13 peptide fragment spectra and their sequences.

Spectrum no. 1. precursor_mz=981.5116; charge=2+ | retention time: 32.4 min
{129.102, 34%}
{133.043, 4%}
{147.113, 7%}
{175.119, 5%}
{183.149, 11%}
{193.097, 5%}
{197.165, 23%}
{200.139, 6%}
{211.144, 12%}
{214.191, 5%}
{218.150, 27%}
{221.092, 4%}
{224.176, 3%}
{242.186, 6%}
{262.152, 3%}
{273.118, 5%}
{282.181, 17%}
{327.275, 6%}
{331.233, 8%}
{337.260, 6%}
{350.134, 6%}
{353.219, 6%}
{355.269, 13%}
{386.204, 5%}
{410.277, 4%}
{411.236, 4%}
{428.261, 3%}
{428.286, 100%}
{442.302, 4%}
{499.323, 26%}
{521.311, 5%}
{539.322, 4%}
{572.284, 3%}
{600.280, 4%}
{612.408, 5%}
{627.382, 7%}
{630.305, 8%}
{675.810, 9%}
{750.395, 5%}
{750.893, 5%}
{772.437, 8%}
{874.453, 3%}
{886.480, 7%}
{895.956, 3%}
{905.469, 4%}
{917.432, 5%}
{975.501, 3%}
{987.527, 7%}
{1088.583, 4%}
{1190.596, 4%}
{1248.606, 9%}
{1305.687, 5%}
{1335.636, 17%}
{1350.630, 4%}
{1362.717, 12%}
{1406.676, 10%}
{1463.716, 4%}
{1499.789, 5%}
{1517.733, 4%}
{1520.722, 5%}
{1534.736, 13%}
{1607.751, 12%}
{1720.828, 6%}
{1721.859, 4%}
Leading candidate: KIISNASC(cam)TTNC(cam)LAPLAK [firm]
Modifications: carbamidomethylation on C8 and carbamidomethylation on C12 | Protein: Glyceraldehyde-3-phosphate dehydrogenase (GAPDH, P04406) | Taxon: Homo sapiens | Precursor neutral mass: 1961.009 Da
Identified fragments: y1-H2O = 129.102, immonium C(cam) = 133.043, y1 = 147.113, int(PL-CO) = 183.149, y2-H2O = 200.139, int(PL) = 211.144, a2 = 214.191, y2 = 218.150, b2-H2O = 224.176, b2 = 242.186, int(SNA) = 273.118, int(LAP) = 282.181, a3 = 327.275, y3 = 331.233, b3-H2O = 337.260, int(APLA) = 353.219, b3 = 355.269, int(ISNA) = 386.204, y4-H2O = 410.277, y4 = 428.286, b4 = 442.302, y5 = 499.323, b5-NH3 = 539.322, y6 = 612.408, b6 = 627.382, b12++ = 675.810, y7 = 772.437, y8 = 886.480, y9 = 987.527, y10 = 1088.583, y11 = 1248.606, y12 = 1335.636, y13 = 1406.676, y14 = 1520.722, b14 = 1534.736, y15 = 1607.751, y16 = 1720.828

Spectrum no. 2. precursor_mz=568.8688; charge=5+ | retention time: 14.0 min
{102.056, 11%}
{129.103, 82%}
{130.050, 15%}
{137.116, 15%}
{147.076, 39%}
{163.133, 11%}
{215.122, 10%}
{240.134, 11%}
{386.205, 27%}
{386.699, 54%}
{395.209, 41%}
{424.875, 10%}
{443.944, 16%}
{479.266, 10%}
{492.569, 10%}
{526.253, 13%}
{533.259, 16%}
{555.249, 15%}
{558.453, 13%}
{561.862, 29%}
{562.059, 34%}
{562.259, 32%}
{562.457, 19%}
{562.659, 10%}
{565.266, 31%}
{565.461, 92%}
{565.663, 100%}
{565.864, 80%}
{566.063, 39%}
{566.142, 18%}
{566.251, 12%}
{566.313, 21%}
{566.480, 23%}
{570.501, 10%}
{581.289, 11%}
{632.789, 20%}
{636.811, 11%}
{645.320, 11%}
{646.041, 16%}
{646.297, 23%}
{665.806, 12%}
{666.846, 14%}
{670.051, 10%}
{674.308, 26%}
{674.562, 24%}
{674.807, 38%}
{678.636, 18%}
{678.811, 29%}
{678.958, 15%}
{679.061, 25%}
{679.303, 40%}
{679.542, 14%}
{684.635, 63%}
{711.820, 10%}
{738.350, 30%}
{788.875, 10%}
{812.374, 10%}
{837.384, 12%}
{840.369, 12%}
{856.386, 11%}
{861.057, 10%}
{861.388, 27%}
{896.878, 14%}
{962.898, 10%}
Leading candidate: KMASEREGSGSSGTGEQKEDQKEEKQ [good]
Modifications: none | Protein: Stress-70 protein, mitochondrial (HSPA9, P38646) | Taxon: Homo sapiens | Precursor neutral mass: 2839.308 Da
Identified fragments: immonium E = 102.056, y1-NH3 = 130.050, y1 = 147.076, y3-H2O = 386.205, y6-NH3++ = 386.699, y6++ = 395.209, y12+++ = 492.569, y13+++ = 526.253, y4 = 533.259, parent-H2O^5 = 565.266, parent-NH3^5 = 565.461, parent-NH3^5 iso1 = 565.663, parent-NH3^5 iso2 = 565.864, parent-NH3^5 iso3 = 566.063, y9++ = 581.289, b13++ = 632.789, y10-NH3++ = 636.811, y10++ = 645.320, b19+++ = 646.297, b14-H2O++ = 674.308, b14-H2O++ iso1 = 674.807, b20+++ = 684.635, b15++ = 711.820, y12++ = 738.350, y13++ = 788.875, y23+++ = 837.384, b17++ = 840.369, y24+++ = 861.057, y24+++ iso1 = 861.388

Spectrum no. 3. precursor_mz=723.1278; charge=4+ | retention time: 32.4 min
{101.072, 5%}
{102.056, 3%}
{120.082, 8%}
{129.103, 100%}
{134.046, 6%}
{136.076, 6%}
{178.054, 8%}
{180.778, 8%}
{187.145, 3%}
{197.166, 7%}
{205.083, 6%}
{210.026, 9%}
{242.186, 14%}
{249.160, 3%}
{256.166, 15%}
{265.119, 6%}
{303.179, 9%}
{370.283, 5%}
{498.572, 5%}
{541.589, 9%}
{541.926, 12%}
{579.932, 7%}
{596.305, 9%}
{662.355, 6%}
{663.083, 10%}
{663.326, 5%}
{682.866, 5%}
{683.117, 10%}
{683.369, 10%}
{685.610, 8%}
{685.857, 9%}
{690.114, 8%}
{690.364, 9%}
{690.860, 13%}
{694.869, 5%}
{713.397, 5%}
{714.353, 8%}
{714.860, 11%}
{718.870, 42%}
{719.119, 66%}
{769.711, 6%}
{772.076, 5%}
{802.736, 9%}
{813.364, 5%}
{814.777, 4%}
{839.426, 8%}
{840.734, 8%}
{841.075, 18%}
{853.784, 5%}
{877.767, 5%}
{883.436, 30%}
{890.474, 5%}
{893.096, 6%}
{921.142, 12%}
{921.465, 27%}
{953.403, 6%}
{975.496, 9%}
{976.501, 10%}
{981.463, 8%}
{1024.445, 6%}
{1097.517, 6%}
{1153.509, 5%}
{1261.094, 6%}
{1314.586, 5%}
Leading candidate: KLKDVLLQVDDERRNAEQYKDQAD [good]
Modifications: none | Protein: Myosin-9 (MYH9, P35579) | Taxon: Homo sapiens | Precursor neutral mass: 2888.482 Da
Identified fragments: immonium Q = 101.072, immonium E = 102.056, y1 = 134.046, immonium Y = 136.076, y2 = 205.083, b2 = 242.186, b3 = 370.283, y12+++ = 498.572, y13+++ = 541.589, y13+++ iso1 = 541.926, y14+++ = 579.932, b12-NH3++ = 690.364, b12-NH3++ iso1 = 690.860, parent-NH3++++ = 718.870, parent-NH3++++ iso1 = 719.119, b19+++ = 772.076, b20+++ = 814.777, y21+++ = 840.734, y21+++ iso1 = 841.075, y22+++ = 883.436, y23+++ = 921.142

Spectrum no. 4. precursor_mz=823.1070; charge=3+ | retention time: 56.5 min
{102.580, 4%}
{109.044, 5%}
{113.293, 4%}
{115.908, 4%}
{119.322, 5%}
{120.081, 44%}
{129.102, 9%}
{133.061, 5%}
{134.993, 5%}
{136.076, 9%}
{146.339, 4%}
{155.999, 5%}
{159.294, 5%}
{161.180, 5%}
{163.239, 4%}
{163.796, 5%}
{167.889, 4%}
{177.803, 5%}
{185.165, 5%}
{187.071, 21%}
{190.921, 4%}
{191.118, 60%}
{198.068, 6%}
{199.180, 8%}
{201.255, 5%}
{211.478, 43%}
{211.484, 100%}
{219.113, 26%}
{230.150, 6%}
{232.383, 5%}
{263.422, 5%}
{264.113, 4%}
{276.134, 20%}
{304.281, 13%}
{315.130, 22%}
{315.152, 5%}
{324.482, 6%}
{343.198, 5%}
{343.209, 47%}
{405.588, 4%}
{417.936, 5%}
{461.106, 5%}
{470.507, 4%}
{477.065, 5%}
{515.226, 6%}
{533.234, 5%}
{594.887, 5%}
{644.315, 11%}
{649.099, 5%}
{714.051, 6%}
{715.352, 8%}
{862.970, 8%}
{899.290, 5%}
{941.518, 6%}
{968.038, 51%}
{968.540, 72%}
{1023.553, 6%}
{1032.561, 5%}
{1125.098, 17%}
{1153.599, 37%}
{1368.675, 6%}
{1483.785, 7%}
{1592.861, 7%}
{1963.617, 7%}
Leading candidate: AFGEQPLQLTTKPDLLAWDPAR [good]
Modifications: none | Protein: E3 SUMO-protein ligase CBX4 (CBX4, O00257) | Taxon: Homo sapiens | Precursor neutral mass: 2466.299 Da
Identified fragments: immonium F = 120.081, int(GE) = 187.071, a2 = 191.118, b2 = 219.113, int(TK) = 230.150, b3 = 276.134, int(GEQ) = 315.130, int(QLT) = 343.198, y3 = 343.209, b5-H2O = 515.226, b5 = 533.234, y5 = 644.315, y6 = 715.352, y15++ = 862.970, y8 = 941.518, y17++ = 968.038, y17++ iso1 = 968.540, y18-NH3++ = 1023.553, y20++ = 1125.098, y10 = 1153.599, y13 = 1483.785

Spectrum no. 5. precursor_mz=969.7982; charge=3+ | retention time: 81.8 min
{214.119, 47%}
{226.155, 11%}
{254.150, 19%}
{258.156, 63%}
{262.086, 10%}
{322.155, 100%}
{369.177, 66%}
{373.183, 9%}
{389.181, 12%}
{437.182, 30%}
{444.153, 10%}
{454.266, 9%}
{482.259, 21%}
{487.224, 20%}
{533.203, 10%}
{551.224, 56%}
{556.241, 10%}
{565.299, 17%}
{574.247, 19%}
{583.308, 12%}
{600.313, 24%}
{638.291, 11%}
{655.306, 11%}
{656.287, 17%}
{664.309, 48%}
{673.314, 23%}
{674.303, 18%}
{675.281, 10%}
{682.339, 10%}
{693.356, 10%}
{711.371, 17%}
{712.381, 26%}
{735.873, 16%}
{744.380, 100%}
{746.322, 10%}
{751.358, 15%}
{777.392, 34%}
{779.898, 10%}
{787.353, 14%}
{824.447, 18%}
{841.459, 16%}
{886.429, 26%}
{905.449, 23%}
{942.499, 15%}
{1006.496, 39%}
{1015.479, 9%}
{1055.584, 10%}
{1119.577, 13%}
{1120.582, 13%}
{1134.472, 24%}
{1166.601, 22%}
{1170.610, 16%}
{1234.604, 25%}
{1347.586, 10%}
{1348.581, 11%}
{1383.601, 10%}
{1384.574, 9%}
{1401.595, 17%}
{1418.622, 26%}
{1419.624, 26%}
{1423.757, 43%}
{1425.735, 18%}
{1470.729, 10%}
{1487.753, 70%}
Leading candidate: QGSSGGEVTVEMNAAPGTDLTKLLNDM(ox)R [good]
Modifications: oxidation on M27 | Protein: Keratin, type I cytoskeletal 24 (KRT24, Q2M2I5) | Taxon: Homo sapiens | Precursor neutral mass: 2906.373 Da
Identified fragments: y2-CH4SO = 258.156, y2 = 322.155, y3-CH4SO = 373.183, y3 = 437.182, y4-CH4SO = 487.224, y4 = 551.224, y5-CH4SO = 600.313, y5 = 664.309, y6 = 777.392, b14 = 1347.586, b14 iso1 = 1348.581, b15-NH3 = 1401.595, b15 = 1418.622, b15 iso1 = 1419.624

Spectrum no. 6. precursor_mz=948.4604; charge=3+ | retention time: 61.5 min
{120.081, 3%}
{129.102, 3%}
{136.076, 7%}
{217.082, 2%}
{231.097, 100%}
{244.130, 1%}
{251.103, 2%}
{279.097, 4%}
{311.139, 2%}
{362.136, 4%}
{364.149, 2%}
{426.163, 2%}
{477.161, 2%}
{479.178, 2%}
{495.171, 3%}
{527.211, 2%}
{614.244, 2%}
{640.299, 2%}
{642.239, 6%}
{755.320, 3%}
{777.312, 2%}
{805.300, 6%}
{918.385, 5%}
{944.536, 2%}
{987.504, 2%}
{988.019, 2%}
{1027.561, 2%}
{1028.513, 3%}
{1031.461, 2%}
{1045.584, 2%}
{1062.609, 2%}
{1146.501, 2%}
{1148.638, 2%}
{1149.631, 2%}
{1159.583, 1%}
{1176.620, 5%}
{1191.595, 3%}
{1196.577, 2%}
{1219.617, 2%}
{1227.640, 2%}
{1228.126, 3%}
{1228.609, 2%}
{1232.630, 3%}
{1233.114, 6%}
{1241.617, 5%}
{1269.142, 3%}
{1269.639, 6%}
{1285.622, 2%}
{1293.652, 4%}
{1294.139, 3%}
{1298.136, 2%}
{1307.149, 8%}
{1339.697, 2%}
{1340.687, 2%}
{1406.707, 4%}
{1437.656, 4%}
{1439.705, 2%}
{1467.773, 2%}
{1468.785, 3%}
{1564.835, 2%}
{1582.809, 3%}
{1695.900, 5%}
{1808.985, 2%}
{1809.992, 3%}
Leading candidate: YDTDFYILDKYPLAVRPFYTMPD [firm]
Modifications: none | Protein: Aspartate--tRNA ligase, cytoplasmic (DARS1, P14868) | Taxon: Homo sapiens | Precursor neutral mass: 2842.359 Da
Identified fragments: immonium F = 120.081, immonium Y = 136.076, int(DT) = 217.082, y2 = 231.097, int(DK) = 244.130, a2 = 251.103, b2 = 279.097, int(FY) = 311.139, y3 = 362.136, int(TDF) = 364.149, int(DFY) = 426.163, b4-H2O = 477.161, int(DTDF) = 479.178, b4 = 495.171, int(TDFY) = 527.211, a5 = 614.244, b5 = 642.239, a6 = 777.312, b6 = 805.300, b7 = 918.385, b16++ = 987.504, b8 = 1031.461, b9 = 1146.501, y10 = 1196.577, b20-NH3++ = 1233.114, b20++ = 1241.617, b21-H2O++ = 1298.136, b21++ = 1307.149, y12 = 1406.707, b11 = 1437.656

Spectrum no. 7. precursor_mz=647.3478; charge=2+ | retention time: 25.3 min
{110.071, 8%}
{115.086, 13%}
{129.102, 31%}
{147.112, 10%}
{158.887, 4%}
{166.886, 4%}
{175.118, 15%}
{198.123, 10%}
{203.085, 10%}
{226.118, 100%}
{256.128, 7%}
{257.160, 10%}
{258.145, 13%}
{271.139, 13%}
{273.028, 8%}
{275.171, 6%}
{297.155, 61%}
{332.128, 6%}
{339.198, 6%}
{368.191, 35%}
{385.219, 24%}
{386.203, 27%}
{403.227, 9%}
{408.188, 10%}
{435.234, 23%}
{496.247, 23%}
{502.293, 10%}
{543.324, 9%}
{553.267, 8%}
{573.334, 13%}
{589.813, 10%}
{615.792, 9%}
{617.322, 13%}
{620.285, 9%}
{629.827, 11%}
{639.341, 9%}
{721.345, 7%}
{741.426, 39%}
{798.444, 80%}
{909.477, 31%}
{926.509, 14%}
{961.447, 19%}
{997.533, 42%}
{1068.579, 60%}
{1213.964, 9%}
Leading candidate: PQAAQGPAAVQQK [firm]
Modifications: none | Protein: E1A-binding protein p400 (EP400, Q96L91) | Taxon: Homo sapiens | Precursor neutral mass: 1292.681 Da
Identified fragments: y1-H2O = 129.102, y1 = 147.112, a2 = 198.123, b2 = 226.118, y2-H2O = 257.160, y2-NH3 = 258.145, int(QAA) = 271.139, y2 = 275.171, b3 = 297.155, b4 = 368.191, y3-H2O = 385.219, y3-NH3 = 386.203, y3 = 403.227, b5 = 496.247, y4 = 502.293, b6 = 553.267, y5 = 573.334, y7 = 741.426, y8 = 798.444, y9-NH3 = 909.477, y9 = 926.509, y10 = 997.533, y11 = 1068.579

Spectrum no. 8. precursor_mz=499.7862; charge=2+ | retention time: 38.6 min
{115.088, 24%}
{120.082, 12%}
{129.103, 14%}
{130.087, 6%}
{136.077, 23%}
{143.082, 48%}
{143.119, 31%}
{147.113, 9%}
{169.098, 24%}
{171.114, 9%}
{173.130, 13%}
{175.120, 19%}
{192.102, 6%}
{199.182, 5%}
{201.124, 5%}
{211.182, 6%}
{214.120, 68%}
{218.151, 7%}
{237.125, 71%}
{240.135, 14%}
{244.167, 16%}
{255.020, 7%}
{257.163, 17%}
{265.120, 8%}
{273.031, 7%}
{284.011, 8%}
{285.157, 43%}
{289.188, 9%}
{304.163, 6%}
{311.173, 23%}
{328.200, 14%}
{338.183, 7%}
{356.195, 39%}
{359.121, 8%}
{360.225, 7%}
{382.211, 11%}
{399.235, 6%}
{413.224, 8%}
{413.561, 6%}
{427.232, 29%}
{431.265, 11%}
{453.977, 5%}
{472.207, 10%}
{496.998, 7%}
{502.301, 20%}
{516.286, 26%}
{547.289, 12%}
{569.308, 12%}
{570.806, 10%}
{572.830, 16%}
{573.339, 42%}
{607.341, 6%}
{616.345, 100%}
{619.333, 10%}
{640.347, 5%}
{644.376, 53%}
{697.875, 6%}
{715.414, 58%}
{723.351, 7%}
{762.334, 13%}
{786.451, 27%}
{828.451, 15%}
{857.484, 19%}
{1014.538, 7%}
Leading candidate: (ac)-VAAAAAAAAAAK [good]
Modifications: acetylation on the N-terminus | Protein: LIM/homeobox protein Lhx2 (LHX2, P50458) | Taxon: Homo sapiens | Precursor neutral mass: 997.558 Da
Identified fragments: y1-H2O = 129.103, y1-NH3 = 130.087, y1 = 147.113, y2-NH3 = 201.124, int(AAA) = 214.120, y2 = 218.151, int(AAAA) = 285.157, y3 = 289.188, y4 = 360.225, y5 = 431.265, y6 = 502.301, y7 = 573.339, y8 = 644.376, y9 = 715.414, y10 = 786.451, y11 = 857.484

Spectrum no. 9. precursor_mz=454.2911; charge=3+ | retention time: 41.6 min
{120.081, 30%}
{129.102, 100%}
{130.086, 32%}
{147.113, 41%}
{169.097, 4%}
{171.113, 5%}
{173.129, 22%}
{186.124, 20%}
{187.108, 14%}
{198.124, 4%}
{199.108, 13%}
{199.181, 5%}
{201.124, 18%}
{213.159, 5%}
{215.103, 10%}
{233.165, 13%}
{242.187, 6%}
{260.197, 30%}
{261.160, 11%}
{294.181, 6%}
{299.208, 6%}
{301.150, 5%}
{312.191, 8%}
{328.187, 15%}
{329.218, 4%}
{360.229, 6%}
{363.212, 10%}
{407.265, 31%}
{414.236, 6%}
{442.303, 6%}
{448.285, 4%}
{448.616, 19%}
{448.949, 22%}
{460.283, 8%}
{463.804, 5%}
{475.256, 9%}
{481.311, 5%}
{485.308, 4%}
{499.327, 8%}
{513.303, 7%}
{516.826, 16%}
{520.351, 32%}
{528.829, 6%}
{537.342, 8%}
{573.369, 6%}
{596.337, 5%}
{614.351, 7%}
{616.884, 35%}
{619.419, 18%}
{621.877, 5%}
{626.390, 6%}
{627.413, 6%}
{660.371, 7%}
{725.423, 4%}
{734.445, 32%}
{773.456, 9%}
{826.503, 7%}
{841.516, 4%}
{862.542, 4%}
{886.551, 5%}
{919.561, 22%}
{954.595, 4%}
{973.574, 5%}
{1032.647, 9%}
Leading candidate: KSLLGKDVLFLK [firm]
Modifications: none | Precursor neutral mass: 1359.851 Da
Identified fragments: immonium F = 120.081, y1-H2O = 129.102, y1-NH3 = 130.086, y1 = 147.113, int(LG) = 171.113, int(SL-CO) = 173.129, int(GK) = 186.124, int(DV-CO) = 187.108, b2-H2O = 198.124, b2-NH3 = 199.108, int(SL) = 201.124, int(VL) = 213.159, int(DV) = 215.103, int(LF-CO) = 233.165, y2-H2O = 242.187, y2 = 260.197, int(LF) = 261.160, int(LGK) = 299.208, int(GKD) = 301.150, b3-NH3 = 312.191, int(DVL) = 328.187, b3 = 329.218, int(VLF) = 360.229, b7-NH3++ = 363.212, y3 = 407.265, int(LGKD) = 414.236, b4 = 442.303, parent-H2O+++ = 448.285, parent-NH3+++ = 448.616, parent-NH3+++ iso1 = 448.949, y8++ = 460.283, int(DVLF) = 475.256, b5-H2O = 481.311, b5 = 499.327, y9++ = 516.826, y4 = 520.351, y10++ = 573.369, y11++ = 616.884, y5 = 619.419, b6 = 627.413, b7-NH3 = 725.423, y6 = 734.445, b8 = 841.516, y7 = 862.542, y8 = 919.561, b9 = 954.595, y9 = 1032.647

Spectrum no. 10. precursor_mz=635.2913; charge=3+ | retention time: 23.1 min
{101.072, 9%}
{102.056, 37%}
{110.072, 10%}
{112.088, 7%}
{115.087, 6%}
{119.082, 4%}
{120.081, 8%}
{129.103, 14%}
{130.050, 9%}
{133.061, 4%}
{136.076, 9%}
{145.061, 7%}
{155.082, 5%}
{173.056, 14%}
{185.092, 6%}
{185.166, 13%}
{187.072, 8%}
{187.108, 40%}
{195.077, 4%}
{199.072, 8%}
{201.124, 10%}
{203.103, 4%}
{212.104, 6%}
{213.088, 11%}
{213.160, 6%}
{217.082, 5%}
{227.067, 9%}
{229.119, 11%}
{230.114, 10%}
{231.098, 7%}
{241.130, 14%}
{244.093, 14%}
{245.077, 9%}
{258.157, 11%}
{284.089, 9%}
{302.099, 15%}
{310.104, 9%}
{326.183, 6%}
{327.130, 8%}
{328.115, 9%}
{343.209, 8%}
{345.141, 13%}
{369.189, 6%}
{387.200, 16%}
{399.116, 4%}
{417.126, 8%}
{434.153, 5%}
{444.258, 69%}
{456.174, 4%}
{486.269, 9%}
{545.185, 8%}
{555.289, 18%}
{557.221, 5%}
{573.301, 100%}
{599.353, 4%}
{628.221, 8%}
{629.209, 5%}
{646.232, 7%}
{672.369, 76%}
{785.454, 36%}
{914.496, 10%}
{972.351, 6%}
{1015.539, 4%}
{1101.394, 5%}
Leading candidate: DGEDQTQDTELVETRPA [firm]
Modifications: none | Precursor neutral mass: 1902.852 Da
Identified fragments: immonium Q = 101.072, immonium E = 102.056, immonium R-NH3 = 112.088, a2 = 145.061, b2 = 173.056, int(LV-CO) = 185.166, int(GE) = 187.072, y2 = 187.108, int(DT-H2O) = 199.072, int(VE-CO) = 201.124, int(TE-CO) = 203.103, int(QT-H2O) = 212.104, int(TE-H2O) = 213.088, int(LV) = 213.160, int(DT) = 217.082, int(ED-H2O) = 227.067, int(VE) = 229.119, int(QT) = 230.114, int(TE) = 231.098, int(DQ) = 244.093, int(ED) = 245.077, int(TR) = 258.157, b3-H2O = 284.089, b3 = 302.099, y3-NH3 = 326.183, int(DQT-H2O) = 327.130, y3 = 343.209, int(DQT) = 345.141, int(ETR-H2O) = 369.189, int(ETR) = 387.200, b4-H2O = 399.116, b4 = 417.126, y4 = 444.258, int(VETR) = 486.269, b5 = 545.185, y5-H2O = 555.289, y5 = 573.301, b6-H2O = 628.221, b6-NH3 = 629.209, b6 = 646.232, y6 = 672.369, y7 = 785.454, y8 = 914.496, b9-H2O = 972.351, y9 = 1015.539, b10-H2O = 1101.394

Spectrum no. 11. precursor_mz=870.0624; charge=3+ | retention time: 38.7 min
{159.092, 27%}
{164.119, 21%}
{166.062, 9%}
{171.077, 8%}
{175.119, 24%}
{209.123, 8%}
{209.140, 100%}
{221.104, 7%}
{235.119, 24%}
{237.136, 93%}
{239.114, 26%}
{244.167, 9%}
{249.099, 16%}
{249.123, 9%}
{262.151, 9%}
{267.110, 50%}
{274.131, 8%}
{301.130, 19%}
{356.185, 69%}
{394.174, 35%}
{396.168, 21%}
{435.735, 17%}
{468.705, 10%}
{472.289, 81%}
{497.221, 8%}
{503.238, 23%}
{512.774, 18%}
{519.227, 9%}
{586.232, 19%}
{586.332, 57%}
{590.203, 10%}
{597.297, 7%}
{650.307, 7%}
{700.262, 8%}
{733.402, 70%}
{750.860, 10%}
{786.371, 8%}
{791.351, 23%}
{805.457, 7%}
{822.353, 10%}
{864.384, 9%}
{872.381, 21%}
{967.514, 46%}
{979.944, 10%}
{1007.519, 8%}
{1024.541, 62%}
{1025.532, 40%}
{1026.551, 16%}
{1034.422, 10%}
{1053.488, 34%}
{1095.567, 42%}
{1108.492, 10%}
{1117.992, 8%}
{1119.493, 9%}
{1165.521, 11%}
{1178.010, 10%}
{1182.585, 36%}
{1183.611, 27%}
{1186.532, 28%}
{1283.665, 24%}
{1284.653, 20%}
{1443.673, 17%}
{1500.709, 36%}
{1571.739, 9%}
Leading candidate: HVHEFGDNTAGC(cam)TSAGPHFNPLSR [firm]
Modifications: carbamidomethylation on C12 | Protein: Superoxide dismutase [Cu-Zn] (SOD1, P00441) | Taxon: Homo sapiens | Precursor neutral mass: 2607.165 Da
Identified fragments: y1 = 175.119, a2 = 209.140, int(PH) = 235.119, b2 = 237.136, int(HE-CO) = 239.114, int(HE-H2O) = 249.099, y2 = 262.151, int(HE) = 267.110, b3-H2O = 356.185, y7++ = 435.735, b8++ = 468.705, y4 = 472.289, b4 = 503.238, y9++ = 512.774, b9++ = 519.227, y5 = 586.332, b5 = 650.307, y6 = 733.402, y14++ = 750.860, y15++ = 786.371, b7 = 822.353, parent-NH3+++ = 864.384, y8 = 967.514, y19++ = 979.944, y9-NH3 = 1007.519, y9 = 1024.541, y20++ = 1053.488, y10 = 1095.567, b10 = 1108.492, y21++ = 1117.992, b11 = 1165.521, y22-NH3++ = 1178.010, y11 = 1182.585, y22++ = 1186.532, y12 = 1283.665, y13 = 1443.673, y14 = 1500.709, y15 = 1571.739

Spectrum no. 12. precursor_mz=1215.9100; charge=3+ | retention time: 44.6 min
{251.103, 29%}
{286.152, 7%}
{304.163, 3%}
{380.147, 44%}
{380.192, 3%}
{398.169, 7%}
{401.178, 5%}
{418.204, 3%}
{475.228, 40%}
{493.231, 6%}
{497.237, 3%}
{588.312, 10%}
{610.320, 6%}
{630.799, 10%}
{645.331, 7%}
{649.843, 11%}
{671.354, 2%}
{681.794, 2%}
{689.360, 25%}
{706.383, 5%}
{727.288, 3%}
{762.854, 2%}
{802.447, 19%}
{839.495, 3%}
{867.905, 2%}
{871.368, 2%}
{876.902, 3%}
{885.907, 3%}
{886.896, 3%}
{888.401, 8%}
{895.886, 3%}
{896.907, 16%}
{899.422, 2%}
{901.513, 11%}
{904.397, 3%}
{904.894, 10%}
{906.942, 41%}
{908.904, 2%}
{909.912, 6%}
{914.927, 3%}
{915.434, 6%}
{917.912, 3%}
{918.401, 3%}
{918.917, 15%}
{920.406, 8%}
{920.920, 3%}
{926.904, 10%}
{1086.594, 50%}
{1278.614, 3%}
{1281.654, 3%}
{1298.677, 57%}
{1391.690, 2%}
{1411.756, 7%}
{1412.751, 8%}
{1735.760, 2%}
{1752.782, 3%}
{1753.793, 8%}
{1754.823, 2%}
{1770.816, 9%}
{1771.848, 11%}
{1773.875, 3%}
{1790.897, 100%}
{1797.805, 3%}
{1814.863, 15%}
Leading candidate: (carb)-DFEQEMATAASSSSLEKSYELPDGQVITIGNER [good]
Modifications: carbamylation on the N-terminus | Precursor neutral mass: 3644.708 Da
Identified fragments: int(SY) = 251.103, y2-H2O = 286.152, y2 = 304.163, int(SYE) = 380.147, int(PDGQ) = 398.169, y3-NH3 = 401.178, y3 = 418.204, y4 = 475.228, int(SYEL) = 493.231, int(PDGQV) = 497.237, y5 = 588.312, int(PDGQVI) = 610.320, y12++ = 649.843, y6-H2O = 671.354, y6 = 689.360, y13++ = 706.383, y7 = 802.447, y8 = 901.513, y10 = 1086.594, y12-NH3 = 1281.654, y12 = 1298.677, y13 = 1411.756, y13 iso1 = 1412.751, y16-NH3 = 1773.875, y16 = 1790.897

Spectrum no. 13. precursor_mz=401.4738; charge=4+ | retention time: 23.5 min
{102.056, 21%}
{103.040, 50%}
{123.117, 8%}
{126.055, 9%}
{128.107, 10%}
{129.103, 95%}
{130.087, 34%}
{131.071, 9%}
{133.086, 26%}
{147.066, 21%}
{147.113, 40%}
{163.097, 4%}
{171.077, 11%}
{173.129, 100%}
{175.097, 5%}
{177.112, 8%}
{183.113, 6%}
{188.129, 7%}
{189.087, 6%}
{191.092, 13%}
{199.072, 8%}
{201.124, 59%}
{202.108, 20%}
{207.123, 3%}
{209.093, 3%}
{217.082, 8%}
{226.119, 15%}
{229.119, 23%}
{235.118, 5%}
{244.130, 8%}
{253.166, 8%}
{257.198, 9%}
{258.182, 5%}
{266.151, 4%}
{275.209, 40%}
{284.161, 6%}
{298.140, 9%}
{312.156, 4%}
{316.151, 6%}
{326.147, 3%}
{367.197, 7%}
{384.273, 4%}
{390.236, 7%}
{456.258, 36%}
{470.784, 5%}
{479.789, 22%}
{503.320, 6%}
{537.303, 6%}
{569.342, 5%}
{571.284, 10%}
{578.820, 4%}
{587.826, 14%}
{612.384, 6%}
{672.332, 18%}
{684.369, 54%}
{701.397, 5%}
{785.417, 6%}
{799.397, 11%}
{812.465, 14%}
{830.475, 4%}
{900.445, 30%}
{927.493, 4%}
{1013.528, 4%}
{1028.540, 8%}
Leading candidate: VESITDIRADIDKK [firm]
Modifications: none | Protein: Lysosome-associated membrane glycoprotein 1 (LAMP1, P11279) | Taxon: Homo sapiens | Precursor neutral mass: 1601.866 Da
Identified fragments: immonium E = 102.056, y1-H2O = 129.103, y1-NH3 = 130.087, y1 = 147.113, a2 = 201.124, b2 = 229.119, y2-H2O = 257.198, y2-NH3 = 258.182, y2 = 275.209, b3-H2O = 298.140, b3 = 316.151, y3 = 390.236, int(DIRA) = 456.258, y8-H2O++ = 470.784, y8++ = 479.789, y4 = 503.320, y9++ = 537.303, y10-H2O++ = 578.820, y10++ = 587.826

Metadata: The specimen is from Homo sapiens. Fragmentation mode: HCD.